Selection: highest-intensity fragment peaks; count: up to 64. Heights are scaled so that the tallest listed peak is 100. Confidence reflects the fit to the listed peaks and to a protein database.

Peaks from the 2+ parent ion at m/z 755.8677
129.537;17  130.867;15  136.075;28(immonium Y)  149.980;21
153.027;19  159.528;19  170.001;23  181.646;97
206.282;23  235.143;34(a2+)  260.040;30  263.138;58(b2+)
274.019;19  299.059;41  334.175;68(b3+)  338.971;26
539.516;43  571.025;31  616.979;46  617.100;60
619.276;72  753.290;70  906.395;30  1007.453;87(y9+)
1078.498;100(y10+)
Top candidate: VYAVATSTNTPC(+57.02)AR (0.90)
Modified residues: carbamidomethylation on C12 | Elemental formula: C63H103N19O22S | Calculated mass: 1509.7246 Da | Cleavages seen: 4 of 13 | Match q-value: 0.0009 | Organism: Homo sapiens | Measured neutral mass: 1509.721 Da | Order not fixed by the main ion series: V1-Y2, T6-R14

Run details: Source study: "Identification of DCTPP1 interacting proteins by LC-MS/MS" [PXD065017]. The sample was prepared from Homo sapiens. Sample conditions: strain: HTR-8/SVneo; material: cell lysate; treatment: anti-HA immunoprecipitation; extract: anti-HA immunoprecipitate, in-gel tryptic digest. Proteins were subjected to digestion with trypsin. The experiment used Orbitrap Eclipse as its mass spectrometer. Multiply charged fragments may be listed at their singly charged m/z, since the data were charge-deconvoluted.